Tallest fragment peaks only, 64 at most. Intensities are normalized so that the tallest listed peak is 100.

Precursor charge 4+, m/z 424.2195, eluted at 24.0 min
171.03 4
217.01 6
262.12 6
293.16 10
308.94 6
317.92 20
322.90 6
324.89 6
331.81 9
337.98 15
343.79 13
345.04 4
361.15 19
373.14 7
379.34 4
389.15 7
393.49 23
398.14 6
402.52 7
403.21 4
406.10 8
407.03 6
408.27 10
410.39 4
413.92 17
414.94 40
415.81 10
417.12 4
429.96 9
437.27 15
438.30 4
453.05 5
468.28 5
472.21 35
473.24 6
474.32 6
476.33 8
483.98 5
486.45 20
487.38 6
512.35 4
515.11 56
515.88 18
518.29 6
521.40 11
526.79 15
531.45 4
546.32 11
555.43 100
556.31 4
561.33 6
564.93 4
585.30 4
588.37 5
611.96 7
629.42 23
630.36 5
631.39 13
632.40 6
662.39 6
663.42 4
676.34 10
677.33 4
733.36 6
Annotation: 293.16 = b5++ | 337.98 = y2 | 373.14 = b3 | 408.27 = y10+++ | 437.27 = y3 | 438.30 = y3 M+1 | 472.21 = b4 | 473.24 = b4 M+1 | 521.40 = b9++ | 526.79 = y8++ | 546.32 = y9-H2O++ | 555.43 = y9++ | 585.30 = b5 | 611.96 = y10++ | 629.42 = b11++
Ranking:
1. KEDVIGKPC[Propionamide]SEVYR 0.99
Mods: propionamide on C9 | Formula: C73H120N20O24S | Calculated monoisotopic mass: 1692.8505 Da | Error: -0.9 ppm | Share of listed intensity explained: 37% | Cleavages seen: 7 of 13 | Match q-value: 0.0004 | Precursor neutral mass: 1692.849 Da | Order not shown by the fragments: K1-D3, K7-C9, S10-E11, Y13-R14

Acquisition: Sample details: run type: fraction series; organism: Methanosaeta and Candidatus Velamenicoccus archaeovorus (enrichment culture); material: cells; medium: methanogenic medium with limonene as carbon source; extract: 10 000 S pellet (10kS cells); fraction: gel slice 02. Protein cleavage by trypsin. The mass spectrometer used was LTQ Orbitrap Velos, with CID as the fragmentation method. Low-resolution MS/MS; allow 0.5 m/z on fragment masses.